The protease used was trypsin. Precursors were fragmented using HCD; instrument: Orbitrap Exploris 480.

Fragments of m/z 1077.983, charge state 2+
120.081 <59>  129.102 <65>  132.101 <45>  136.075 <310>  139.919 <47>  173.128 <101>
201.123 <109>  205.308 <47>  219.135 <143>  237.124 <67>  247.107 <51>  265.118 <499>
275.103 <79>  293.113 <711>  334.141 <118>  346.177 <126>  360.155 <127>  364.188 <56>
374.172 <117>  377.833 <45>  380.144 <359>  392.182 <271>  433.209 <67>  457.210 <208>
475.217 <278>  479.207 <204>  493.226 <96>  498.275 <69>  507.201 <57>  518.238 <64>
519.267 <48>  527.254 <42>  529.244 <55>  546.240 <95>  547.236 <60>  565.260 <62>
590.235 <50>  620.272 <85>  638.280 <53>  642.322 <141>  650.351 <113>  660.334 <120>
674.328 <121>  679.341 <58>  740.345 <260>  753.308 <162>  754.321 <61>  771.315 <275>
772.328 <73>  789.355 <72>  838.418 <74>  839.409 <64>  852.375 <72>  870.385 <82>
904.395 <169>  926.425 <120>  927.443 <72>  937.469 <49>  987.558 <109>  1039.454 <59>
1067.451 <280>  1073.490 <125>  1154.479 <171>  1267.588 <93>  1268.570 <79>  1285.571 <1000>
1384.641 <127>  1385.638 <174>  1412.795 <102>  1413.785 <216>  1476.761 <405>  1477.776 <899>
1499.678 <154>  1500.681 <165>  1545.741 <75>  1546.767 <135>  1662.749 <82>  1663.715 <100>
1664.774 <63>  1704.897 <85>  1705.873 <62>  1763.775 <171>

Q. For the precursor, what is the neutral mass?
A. That works out to 2153.951 Da: (m/z − 1.00728) × 2.

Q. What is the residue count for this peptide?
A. It contains 17 residues.

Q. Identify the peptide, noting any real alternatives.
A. EYVTYDVPDFWKDDYSI
Posterior probability: 99%

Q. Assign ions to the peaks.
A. 132.101 -> y1; 219.135 -> y2; 740.345 -> y6; 926.425 -> y7; 1073.490 -> y8; 1285.571 -> y10; 1384.641 -> y11; 1499.678 -> y12; 1662.749 -> y13; 1763.775 -> y14; 293.113 -> b2; 392.182 -> b3; 493.226 -> b4; 771.315 -> b6; 870.385 -> b7; 201.123 -> y2-H2O; 479.207 -> y4-H2O; 275.103 -> b2-H2O; 374.172 -> b3-H2O; 475.217 -> b4-H2O; 638.280 -> b5-H2O; 753.308 -> b6-H2O; 852.375 -> b7-H2O; 265.118 -> a2; 364.188 -> a3; 360.155 -> int PDF; 380.144 -> int TYD; 674.328 -> int PDFWK; 789.355 -> int PDFWKD; 120.081 -> F immonium; 136.075 -> Y immonium; 1385.638 -> y11 13C; 1500.681 -> y12 13C

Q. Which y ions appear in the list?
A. y1, y2, y6, y7, y8, y10, y11, y12, y13 and y14.

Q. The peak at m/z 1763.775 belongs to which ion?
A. Peak m/z 1763.775 -> y14: the last 14 residues (TYDVPDFWKDDYSI), charge 1+.

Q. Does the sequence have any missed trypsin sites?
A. Missed cleavage count: 1; located after K12.